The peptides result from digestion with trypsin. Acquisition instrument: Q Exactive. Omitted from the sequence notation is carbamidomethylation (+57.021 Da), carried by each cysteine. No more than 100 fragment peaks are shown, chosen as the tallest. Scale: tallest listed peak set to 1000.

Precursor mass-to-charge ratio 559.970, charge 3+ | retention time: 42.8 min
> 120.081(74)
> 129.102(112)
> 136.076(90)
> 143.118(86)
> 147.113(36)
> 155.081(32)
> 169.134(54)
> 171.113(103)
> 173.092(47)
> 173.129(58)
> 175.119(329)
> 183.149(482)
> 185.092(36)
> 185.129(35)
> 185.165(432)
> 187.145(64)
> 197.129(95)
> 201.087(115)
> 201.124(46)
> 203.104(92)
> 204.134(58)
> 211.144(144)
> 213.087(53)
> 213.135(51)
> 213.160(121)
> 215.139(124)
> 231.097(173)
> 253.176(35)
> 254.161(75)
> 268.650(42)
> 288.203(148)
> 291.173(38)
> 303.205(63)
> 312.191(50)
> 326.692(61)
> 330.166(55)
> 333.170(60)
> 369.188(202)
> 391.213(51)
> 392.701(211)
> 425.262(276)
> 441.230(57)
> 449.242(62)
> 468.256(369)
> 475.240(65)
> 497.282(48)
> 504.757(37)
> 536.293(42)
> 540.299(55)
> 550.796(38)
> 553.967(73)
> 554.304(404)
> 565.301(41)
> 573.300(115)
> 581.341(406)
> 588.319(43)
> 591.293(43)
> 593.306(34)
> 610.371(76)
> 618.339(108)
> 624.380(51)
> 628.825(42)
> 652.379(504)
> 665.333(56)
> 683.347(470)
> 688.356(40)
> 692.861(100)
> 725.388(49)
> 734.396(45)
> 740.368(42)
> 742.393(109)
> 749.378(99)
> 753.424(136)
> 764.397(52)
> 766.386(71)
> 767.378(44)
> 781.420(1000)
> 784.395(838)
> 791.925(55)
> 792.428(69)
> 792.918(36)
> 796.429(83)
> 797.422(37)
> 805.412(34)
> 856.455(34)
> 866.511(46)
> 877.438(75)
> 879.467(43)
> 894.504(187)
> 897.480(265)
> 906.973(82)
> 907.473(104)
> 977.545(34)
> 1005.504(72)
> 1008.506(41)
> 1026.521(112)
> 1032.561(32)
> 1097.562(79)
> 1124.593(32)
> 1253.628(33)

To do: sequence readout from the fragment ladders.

With m/z 559.970 and charge 3+, the precursor has a neutral mass of 1676.888 Da.

y series, C-terminal end first, starting from the mass of water plus a proton (19.018):
y1 175.119: +156.101 = R
y2 288.203: +113.084 = L/I
y3 425.262: +137.059 = H
y4 554.304: +129.042 = E
y5 683.347: +129.043 = E
y6 784.395: +101.048 = T
y7 897.480: +113.085 = L/I
y8 1026.521: +129.041 = E
y9 1097.562: +71.041 = A
From the last y ion to the intact peptide (MH+): 580.33 = an unread stretch

Reading the b ions from the N-terminus, with a proton (1.007) as the start:
b2 254.161: +253.154 = possibly P + R (order not shown)
b3 369.188: +115.027 = D
b4 468.256: +99.068 = V
b5 581.341: +113.085 = L/I
b6 652.379: +71.038 = A
b7 781.420: +129.041 = E
b8 894.504: +113.084 = L/I
b10 1124.593: +230.089 = possibly E + T, or M + V (order not shown)
b11 1253.628: +129.035 = E
Delta mass, final b ion to full peptide (MH+ minus water): 406.26 = an unread stretch

The steps fix [253.154 Da]DVLAELTEEHLR, where a mass stands for residues that they leave open. L stands for leucine or isoleucine, which have the same mass.

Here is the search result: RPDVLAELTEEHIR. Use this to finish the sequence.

- RP: calculated 253.154, observed 253.154
Calculated mass 1676.885 Da; observed 1676.888 Da.

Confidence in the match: very strong
Peak labels:
  175.119 y1+
  288.203 y2+
  425.262 y3+
  213.135 y3++
  554.304 y4+
  683.347 y5+
  784.395 y6+
  392.701 y6++
  897.480 y7+
  449.242 y7++
  1026.521 y8+
  1097.562 y9+
  254.161 b2+
  369.188 b3+
  468.256 b4+
  581.341 b5+
  291.173 b5++
  652.379 b6+
  326.692 b6++
  781.420 b7+
  391.213 b7++
  894.504 b8+
  1124.593 b10+
  1253.628 b11+
  536.293 y4-H2O+
  268.650 y4-H2O++
  665.333 y5-H2O+
  333.170 y5-H2O++
  766.386 y6-H2O+
  879.467 y7-H2O+
  1008.506 y8-H2O+
  504.757 y8-H2O++
  764.397 b7-NH3+
  977.545 b9-H2O+
  624.380 a6+
  753.424 a7+
  866.511 a8+
  553.967 p-H2O+++
  173.092 AE-CO internal
  185.092 PD-CO internal
  185.129 LA internal
  185.165 VL-CO internal
  187.145 LT-CO internal
  197.129 LT-H2O internal
  201.087 AE internal
  203.104 TE-CO internal
  213.087 PD internal
  213.160 VL internal
  215.139 LT internal
  231.097 TE internal